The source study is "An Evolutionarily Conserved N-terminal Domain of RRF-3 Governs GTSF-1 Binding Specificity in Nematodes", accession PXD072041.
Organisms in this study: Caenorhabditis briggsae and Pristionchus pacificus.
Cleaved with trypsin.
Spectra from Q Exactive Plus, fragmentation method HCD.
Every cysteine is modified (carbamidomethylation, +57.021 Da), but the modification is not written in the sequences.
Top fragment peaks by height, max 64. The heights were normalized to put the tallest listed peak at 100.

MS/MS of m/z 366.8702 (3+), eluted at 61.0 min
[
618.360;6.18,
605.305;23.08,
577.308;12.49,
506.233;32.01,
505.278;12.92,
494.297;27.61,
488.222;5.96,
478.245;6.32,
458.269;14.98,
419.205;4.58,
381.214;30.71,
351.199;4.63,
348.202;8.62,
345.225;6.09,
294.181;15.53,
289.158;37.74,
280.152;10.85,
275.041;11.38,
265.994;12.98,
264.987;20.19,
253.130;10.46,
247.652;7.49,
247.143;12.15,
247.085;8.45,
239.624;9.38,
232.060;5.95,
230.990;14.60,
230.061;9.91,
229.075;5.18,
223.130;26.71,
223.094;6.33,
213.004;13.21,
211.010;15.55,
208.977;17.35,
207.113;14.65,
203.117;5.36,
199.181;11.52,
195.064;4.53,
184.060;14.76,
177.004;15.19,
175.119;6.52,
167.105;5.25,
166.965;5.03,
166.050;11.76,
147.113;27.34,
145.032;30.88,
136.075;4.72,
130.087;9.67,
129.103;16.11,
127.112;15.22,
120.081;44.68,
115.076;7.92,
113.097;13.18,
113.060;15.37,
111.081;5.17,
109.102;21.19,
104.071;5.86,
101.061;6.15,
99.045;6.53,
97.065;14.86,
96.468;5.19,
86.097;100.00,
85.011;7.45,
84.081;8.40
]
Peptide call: FRDSVLSFK
P(correct): 99%
Lower-ranked matches: nothing close
Molecular formula: C51H79N13O14
Precursor mass error: +1.7 ppm
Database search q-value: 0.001
Organism: Pristionchus pacificus
Observed mass: 1097.589 Da
Ions assigned:
86.097 → L/I immonium
120.081 → F immonium
506.233 → b4
381.214 → y3
494.297 → y4
147.113 → y1
605.305 → b5
129.103 → y1-H2O
294.181 → y2
577.308 → a5
130.087 → y1-NH3
84.081 → K-NH3 immonium
247.652 → y4^2
488.222 → b4-H2O
419.205 → b3